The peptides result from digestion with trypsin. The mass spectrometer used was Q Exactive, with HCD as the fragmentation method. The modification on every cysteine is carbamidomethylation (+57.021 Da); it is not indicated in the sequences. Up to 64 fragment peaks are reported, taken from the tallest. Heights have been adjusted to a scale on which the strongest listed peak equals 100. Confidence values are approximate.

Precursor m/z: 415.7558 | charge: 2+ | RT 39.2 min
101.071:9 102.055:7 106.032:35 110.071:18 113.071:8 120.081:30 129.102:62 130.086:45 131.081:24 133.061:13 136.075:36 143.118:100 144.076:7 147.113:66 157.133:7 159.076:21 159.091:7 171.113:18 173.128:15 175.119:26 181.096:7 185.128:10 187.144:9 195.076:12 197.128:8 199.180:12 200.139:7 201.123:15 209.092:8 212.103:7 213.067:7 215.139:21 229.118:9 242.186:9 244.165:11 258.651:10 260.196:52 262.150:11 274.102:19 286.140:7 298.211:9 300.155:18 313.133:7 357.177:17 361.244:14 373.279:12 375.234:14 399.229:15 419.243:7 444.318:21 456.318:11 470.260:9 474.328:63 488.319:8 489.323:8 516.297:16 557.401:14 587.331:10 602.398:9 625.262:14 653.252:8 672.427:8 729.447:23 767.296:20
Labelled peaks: y(1) (147.113), y(1)-18 (129.102), y(2) (260.196), y(1)-17 (130.086), a(2) (131.081), y(7) (729.447), y(4) (444.318), b(2) (159.076), b(3) (274.102), int(DIA) (300.155), int(GDIA) (357.177), y(5) (557.401), y(3) (373.279), int(IAL) (298.211), y(2)-18 (242.186), y(6) (672.427), int(GDI) (286.140)
Leading candidate: TGDIALLK
Match confidence: 90%
Modifications: none
Theoretical neutral mass: 829.4909 Da
Backbone bonds with an ion: 7 of 7
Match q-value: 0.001
Precursor neutral mass: 829.497 Da
Order not fixed by the main ion series: none